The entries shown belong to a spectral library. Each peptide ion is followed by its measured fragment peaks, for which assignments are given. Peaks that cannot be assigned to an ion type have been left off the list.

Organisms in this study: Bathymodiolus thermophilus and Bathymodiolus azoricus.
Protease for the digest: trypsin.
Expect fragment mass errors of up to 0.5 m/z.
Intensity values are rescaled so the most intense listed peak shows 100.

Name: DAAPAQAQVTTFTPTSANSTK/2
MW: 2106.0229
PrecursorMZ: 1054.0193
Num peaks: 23
805.43 45 y8
806.49 26 y8 13C
852.40 10 b9
906.55 64 y9
907.58 37 y9 13C
925.73 100 y18++
953.37 10 b10
961.28 20 y19++
1044.93 8 precursor-H2O++
1154.61 25 y11
1183.54 19 b12-H2O
1184.68 9 b12-H2O 13C
1201.64 31 b12
1202.64 16 b12 13C
1255.63 32 y12
1256.70 29 y12 13C
1302.77 23 b13
1303.64 10 b13 13C
1354.74 14 y13
1355.70 8 y13 13C
1482.81 14 y14
1553.84 11 y15
1554.88 7 y15 13C
Probability: 0.99

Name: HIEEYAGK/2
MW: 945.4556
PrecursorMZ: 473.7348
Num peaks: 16
187.15 5 y2-NH3
204.22 5 y2
223.20 35 a2
251.19 43 b2
275.30 10 y3
438.41 13 y4
464.55 43 precursor-H2O++
509.28 6 b4
567.39 10 y5
644.44 7 a5
696.40 100 y6
697.44 46 y6 13C
743.37 10 b6
800.57 7 b7
809.45 35 y7
810.56 20 y7 13C
Probability: 0.99